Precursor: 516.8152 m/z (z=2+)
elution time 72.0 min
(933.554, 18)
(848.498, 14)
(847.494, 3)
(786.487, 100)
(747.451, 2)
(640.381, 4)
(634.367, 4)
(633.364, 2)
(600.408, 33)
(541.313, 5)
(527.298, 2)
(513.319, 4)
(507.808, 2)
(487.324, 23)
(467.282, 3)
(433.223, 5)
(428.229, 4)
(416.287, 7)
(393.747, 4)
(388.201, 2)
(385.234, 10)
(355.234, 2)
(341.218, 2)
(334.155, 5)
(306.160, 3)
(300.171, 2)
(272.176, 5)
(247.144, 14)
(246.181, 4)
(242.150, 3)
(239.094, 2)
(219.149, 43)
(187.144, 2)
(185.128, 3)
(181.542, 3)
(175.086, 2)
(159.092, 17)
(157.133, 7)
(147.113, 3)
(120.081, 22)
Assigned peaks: 120.081 -> Imm-F, 147.113 -> y1, 157.133 -> internal IA-CO, 159.092 -> Imm-W, 185.128 -> internal IA, 219.149 -> a2, 242.150 -> internal IAG, 246.181 -> y2, 247.144 -> b2, 272.176 -> internal WI-CO, 300.171 -> internal WI, 306.160 -> internal FW-CO, 334.155 -> internal FW, 341.218 -> internal AGIV, 355.234 -> internal IAGI, 385.234 -> y7-NH3++, 393.747 -> y7++, 416.287 -> y4, 428.229 -> internal WIAG, 433.223 -> b3, 467.282 -> y8++, 487.324 -> y5, 507.808 -> parent-H2O++, 600.408 -> y6, 786.487 -> y7, 933.554 -> y8
Assignment: VFWIAGIVK (0.99)
Mods: none
Molecular formula: C53H81N11O10
Theoretical neutral mass: 1031.6168 Da
Precursor mass error: -0.9 ppm
Bonds covered: 7 of 8
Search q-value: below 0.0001
Source protein: MBT domain-containing protein 1 (MBTD1, Q05BQ5)
Neutral mass: 1031.616 Da
Residues the ladder does not order: G6-I7

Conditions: The sample originates from Homo sapiens. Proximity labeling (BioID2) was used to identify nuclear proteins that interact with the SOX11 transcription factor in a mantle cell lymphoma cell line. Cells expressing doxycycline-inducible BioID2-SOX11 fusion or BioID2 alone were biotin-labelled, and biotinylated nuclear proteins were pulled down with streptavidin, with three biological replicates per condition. The sample: strain: JVM2; material: nuclear protein extract; genotype: BioID2-SOX11 fusion; treatment: doxycycline 0.1 ug/mL and biotin 50 uM; time: 24 h; extract: streptavidin pull-down of biotinylated proteins. Protein cleavage by trypsin. Setup: Orbitrap Fusion Lumos, HCD.